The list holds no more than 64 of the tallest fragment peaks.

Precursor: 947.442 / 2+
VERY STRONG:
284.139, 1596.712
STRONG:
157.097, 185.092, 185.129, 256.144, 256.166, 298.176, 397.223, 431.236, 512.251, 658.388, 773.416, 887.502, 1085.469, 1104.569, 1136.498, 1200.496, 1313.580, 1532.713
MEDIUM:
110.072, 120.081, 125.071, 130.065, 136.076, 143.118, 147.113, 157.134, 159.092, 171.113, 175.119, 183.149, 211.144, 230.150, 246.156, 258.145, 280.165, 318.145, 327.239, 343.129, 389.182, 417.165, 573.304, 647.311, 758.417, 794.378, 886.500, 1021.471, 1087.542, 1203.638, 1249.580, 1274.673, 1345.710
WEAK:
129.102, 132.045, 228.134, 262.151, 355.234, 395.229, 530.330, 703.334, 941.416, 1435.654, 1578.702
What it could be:
- SPIPWLDGSM[+15.9949]FTDGQAR [50%]
- SPIPWIDGSM[+15.9949]FTDGQAR [50%]
Observed mass: 1892.869 Da
Interpreted peaks, taking the likeliest candidate: 120.081 Imm-F, 157.097 a2, 159.092 Imm-W, 175.119 y1, 185.092 b2, 246.156 y2, 280.165 b3-H2O, 298.176 b3, 395.229 b4, 397.223 int. IPW, 431.236 y4, 512.251 int. PWLD, 647.311 y6, 794.378 y7, 941.416 y8, 1021.471 y10-CH4SO, 1085.469 y10, 1136.498 y11-CH4SO, 1200.496 y11, 1249.580 y12-CH4SO, 1313.580 y12, 1435.654 y13-CH4SO, 1532.713 y14-CH4SO, 1578.702 y14-H2O, 1596.712 y14

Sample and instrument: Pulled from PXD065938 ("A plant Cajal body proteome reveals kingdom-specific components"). The sample comes from Nicotiana benthamiana. Conditions of this sample: material: leaf; extract: streptavidin-enriched biotinylated proteins; treatment: biotin labelling; method: Q Exactive HF, top7; pooled peak list. Protein digestion was performed with trypsin. Note that fragments of known charge are reported as if singly charged.